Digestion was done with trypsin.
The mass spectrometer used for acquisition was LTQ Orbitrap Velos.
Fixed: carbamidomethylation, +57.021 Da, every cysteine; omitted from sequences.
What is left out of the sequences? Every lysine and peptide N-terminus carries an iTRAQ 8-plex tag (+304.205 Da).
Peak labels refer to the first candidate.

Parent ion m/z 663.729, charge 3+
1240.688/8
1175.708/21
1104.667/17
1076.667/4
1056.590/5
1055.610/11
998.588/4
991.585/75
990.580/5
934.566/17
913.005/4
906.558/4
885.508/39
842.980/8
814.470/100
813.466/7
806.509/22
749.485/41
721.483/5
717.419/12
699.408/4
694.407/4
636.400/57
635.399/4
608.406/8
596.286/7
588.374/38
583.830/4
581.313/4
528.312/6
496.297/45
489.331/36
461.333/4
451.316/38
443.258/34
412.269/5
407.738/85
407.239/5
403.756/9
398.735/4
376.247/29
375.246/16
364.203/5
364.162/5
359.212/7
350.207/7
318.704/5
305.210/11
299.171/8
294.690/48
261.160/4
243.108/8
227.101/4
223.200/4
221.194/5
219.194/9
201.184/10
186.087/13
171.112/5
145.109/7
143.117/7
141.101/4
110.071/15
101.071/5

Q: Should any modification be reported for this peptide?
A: Negative.

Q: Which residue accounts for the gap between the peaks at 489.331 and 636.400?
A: Gap 147.069: phenylalanine (F), residue mass 147.068.

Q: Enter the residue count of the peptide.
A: Residues: 13.

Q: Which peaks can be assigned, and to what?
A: [(451.316, "y1"), (588.374, "y2"), (294.690, "y2++"), (717.419, "y3"), (359.212, "y3++"), (814.470, "y4"), (407.738, "y4++"), (885.508, "y5"), (443.258, "y5++"), (998.588, "y6"), (1055.610, "y7"), (528.312, "y7++"), (1240.688, "y9"), (376.247, "b1"), (489.331, "b2"), (636.400, "b3"), (749.485, "b4"), (806.509, "b5"), (934.566, "b6"), (991.585, "b7"), (1104.667, "b8"), (1175.708, "b9"), (699.408, "y3-H2O"), (350.207, "y3-H2O++"), (398.735, "y4-H2O++"), (583.830, "y8-NH3++"), (461.333, "a2"), (608.406, "a3"), (1076.667, "a8"), (143.117, "int(LG-CO)"), (171.112, "int(LG)"), (186.087, "int(GQ)"), (227.101, "int(PE)"), (243.108, "int(GQG)"), (261.160, "int(LF)"), (299.171, "int(LGQ)"), (364.162, "int(PEH)"), (101.071, "imm. Q"), (110.071, "imm. H"), (305.210, "intact tag")]

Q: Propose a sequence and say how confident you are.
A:
1. ALFLGQGIAPEHK (prob. 99%)

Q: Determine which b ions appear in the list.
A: b1, b2, b3, b4, b5, b6, b7, b8 and b9.

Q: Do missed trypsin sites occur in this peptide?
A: None.

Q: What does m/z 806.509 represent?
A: Peak m/z 806.509 -> b5: the first 5 residues (ALFLG), charge 1+.

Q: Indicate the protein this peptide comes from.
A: Uncharacterized protein (PTTT1_LOCUS47041, A0A8J9SHR0), residues 70 to 82.